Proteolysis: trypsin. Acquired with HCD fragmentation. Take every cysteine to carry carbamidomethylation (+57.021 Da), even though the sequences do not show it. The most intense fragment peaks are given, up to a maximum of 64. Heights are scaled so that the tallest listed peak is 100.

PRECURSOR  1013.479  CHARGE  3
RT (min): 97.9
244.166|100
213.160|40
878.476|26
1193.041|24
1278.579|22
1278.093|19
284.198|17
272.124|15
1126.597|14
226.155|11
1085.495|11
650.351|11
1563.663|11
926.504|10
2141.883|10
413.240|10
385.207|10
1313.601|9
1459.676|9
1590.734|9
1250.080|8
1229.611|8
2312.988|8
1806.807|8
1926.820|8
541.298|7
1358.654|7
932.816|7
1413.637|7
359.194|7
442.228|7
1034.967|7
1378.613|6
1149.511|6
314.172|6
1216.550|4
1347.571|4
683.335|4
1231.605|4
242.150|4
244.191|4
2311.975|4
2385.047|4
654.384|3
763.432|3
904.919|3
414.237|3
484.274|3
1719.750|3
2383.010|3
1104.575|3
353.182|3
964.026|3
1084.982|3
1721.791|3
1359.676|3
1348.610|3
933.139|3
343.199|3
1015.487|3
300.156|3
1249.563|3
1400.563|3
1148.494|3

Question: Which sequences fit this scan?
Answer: VLAEAGLSETNFSEMTESTDYLYKDPK, 0.99

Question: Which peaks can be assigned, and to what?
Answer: 213.160 -> b2, 226.155 -> y2-18, 242.150 -> internal-AGL, 244.166 -> y2, 272.124 -> internal-AEA, 284.198 -> b3, 314.172 -> internal-LAE, 359.194 -> y3, 385.207 -> internal-LAEA, 413.240 -> b4, 484.274 -> b5, 541.298 -> b6, 650.351 -> y5, 654.384 -> b7, 763.432 -> y6, 926.504 -> y7, 1084.982 -> y18^2, 1149.511 -> y19^2, 1193.041 -> y20^2, 1229.611 -> y10, 1249.563 -> y21^2, 1278.093 -> y22^2, 1313.601 -> y23^2, 1358.654 -> y11, 1413.637 -> y25^2, 1459.676 -> y12, 1590.734 -> y13, 1719.750 -> y14, 1806.807 -> y15, 2385.047 -> y20